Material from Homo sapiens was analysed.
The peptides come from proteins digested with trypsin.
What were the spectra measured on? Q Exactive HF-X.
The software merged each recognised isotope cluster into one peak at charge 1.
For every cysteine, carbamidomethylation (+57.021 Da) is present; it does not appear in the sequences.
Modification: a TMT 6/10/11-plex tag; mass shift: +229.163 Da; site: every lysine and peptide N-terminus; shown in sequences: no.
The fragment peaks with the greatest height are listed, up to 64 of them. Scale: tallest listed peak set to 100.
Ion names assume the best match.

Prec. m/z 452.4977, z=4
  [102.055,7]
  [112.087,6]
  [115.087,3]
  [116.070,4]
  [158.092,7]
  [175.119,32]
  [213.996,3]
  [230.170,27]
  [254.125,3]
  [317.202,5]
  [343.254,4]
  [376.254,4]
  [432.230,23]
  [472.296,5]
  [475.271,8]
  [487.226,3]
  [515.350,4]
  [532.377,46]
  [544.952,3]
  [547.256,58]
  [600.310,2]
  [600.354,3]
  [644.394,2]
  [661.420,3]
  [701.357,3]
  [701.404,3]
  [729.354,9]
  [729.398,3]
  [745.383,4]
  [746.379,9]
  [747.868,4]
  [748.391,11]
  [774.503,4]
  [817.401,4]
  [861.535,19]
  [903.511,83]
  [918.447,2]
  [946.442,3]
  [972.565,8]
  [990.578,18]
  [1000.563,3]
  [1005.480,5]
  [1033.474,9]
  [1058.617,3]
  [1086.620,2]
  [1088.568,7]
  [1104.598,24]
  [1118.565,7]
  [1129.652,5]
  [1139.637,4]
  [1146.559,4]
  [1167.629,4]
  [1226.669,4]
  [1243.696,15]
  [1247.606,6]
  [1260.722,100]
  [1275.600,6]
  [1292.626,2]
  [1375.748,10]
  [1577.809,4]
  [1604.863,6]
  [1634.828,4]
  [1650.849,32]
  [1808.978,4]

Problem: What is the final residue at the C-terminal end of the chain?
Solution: Arginine, i.e. R.

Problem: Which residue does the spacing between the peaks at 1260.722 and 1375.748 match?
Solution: The separation is 115.026, consistent with aspartate (D) at residue mass 115.027.

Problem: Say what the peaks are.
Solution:
ion	m/z
y1	175.12
y2	532.38
y3	661.42
y4	774.50
y5	861.54
y6	990.58
y8	1260.72
y9	1375.75
b1	317.20
b2	432.23
b3	547.26
b5	817.40
b6	946.44
b7	1033.47
b8	1146.56
b9	1275.60
y1-NH3	158.09
y2-NH3	515.35
y3-NH3	644.39
y6-H2O	972.57
y7-NH3	1129.65
y8-NH3	1243.70
a6	918.45
a7	1005.48
a8	1118.57
a9	1247.61
internal-NRES	487.23
Imm-E	102.06
Imm-R-NH3	112.09
whole tag	230.17

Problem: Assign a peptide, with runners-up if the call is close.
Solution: SDDNRESLEKR (0.99)

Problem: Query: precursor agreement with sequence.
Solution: A theoretical m/z of 452.4982 puts the error at -1.1 ppm.

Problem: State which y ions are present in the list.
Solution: y1, y2, y3, y4, y5, y6, y8 and y9.

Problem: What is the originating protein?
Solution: UMP-CMP kinase (CMPK1, P30085), residues 141 to 151.

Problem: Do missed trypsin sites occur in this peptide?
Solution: 2, after R5 and K10.